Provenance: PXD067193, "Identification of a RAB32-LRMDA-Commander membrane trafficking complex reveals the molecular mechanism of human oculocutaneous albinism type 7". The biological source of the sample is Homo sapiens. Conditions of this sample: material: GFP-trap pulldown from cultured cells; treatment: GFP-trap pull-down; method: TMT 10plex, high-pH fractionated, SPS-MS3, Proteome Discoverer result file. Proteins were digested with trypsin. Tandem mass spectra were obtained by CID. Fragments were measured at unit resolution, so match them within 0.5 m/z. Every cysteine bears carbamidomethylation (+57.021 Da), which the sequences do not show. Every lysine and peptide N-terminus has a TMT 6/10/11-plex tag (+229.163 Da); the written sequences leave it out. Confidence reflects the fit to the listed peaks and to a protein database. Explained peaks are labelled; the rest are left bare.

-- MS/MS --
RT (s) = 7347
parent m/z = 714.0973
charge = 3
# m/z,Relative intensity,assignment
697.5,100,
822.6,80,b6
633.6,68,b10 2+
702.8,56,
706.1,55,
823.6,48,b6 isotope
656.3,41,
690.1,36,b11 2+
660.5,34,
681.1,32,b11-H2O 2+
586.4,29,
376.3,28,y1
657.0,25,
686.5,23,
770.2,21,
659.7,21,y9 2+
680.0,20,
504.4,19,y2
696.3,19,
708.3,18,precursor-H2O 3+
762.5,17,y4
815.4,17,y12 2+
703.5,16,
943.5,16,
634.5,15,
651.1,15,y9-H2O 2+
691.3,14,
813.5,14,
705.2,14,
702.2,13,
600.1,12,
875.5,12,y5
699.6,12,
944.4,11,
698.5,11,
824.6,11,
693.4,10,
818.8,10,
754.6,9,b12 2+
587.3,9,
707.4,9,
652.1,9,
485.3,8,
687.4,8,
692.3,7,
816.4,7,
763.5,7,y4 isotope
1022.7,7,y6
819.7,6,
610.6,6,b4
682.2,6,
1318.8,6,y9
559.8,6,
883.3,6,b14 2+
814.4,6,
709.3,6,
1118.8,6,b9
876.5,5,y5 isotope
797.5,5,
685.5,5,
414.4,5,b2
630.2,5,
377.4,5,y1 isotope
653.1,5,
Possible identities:
1) LAPVVIPAQFLEEQK - very high, 99%
Mods: only the fixed ones | Precursor error: -0.4 ppm | Share of listed intensity explained: 40% | Cleavages seen: 10 of 14 | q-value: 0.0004 | Protein match: Disks large homolog 5 (DLG5, Q8TDM6) | Position in protein: 1123-1137 | Organism: Homo sapiens | Order taken from the database: L1-A2, V5-I6, P7-Q9